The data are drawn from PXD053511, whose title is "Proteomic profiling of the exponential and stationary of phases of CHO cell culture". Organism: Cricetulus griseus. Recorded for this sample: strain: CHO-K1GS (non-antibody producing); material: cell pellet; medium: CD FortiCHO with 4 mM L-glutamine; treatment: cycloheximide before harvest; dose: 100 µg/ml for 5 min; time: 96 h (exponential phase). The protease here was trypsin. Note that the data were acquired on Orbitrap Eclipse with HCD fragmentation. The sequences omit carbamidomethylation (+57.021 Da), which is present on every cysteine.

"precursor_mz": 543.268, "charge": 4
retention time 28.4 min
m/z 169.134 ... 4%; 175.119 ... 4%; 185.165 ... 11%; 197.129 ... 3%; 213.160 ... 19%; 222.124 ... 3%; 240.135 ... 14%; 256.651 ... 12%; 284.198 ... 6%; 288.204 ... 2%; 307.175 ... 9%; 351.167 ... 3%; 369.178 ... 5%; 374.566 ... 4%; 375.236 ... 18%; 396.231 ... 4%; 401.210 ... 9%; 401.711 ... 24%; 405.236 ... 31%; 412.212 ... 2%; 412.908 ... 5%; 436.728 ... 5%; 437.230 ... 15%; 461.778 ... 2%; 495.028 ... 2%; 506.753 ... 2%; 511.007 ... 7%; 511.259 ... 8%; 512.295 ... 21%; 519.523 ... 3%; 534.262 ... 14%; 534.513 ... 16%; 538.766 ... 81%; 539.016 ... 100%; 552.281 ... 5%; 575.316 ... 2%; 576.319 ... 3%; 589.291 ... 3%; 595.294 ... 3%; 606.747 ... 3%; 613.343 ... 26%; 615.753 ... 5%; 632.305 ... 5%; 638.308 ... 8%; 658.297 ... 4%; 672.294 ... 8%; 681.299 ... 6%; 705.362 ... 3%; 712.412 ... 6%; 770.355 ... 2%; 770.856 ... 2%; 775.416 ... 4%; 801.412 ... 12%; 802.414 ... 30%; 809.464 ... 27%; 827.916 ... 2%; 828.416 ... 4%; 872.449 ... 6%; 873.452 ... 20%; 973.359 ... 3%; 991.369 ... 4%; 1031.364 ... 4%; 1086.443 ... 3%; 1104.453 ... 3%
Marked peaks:
175.12 → y1
288.20 → y2
375.24 → y3
512.30 → y4
256.65 → y4(2+)
613.34 → y5
307.18 → y5(2+)
712.41 → y6
809.46 → y7
405.24 → y7(2+)
461.78 → y8(2+)
374.57 → y10(3+)
412.91 → y11(3+)
827.92 → y14(2+)
552.28 → y14(3+)
595.29 → y15(3+)
638.31 → y16(3+)
511.01 → y17(4+)
681.30 → b11(2+)
396.23 → y7-H2O(2+)
240.14 → b2-H2O
369.18 → b3-H2O
1031.36 → b8-H2O
615.75 → b10-H2O(2+)
672.29 → b11-H2O(2+)
770.36 → b13-H2O(2+)
538.77 → p-H2O(4+)
539.02 → p-NH3(4+)
169.13 → int(PV-CO)
197.13 → int(PV)
511.26 → y17(4+) M+1
770.86 → b13-H2O(2+) M+1
828.42 → y14(2+) M+1
Best candidate: EKEECEEDKAIPVTHSLR
Est. probability: 99%
Other candidates: none found
Modifications: only the fixed ones
Chemical formula: C90H148N26O34S
Calculated monoisotopic mass: 2169.0372 Da
Cleavages seen: 14 of 17
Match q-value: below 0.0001
Observed mass: 2169.043 Da
Stretches of unproven order: C5-E7, K9-A10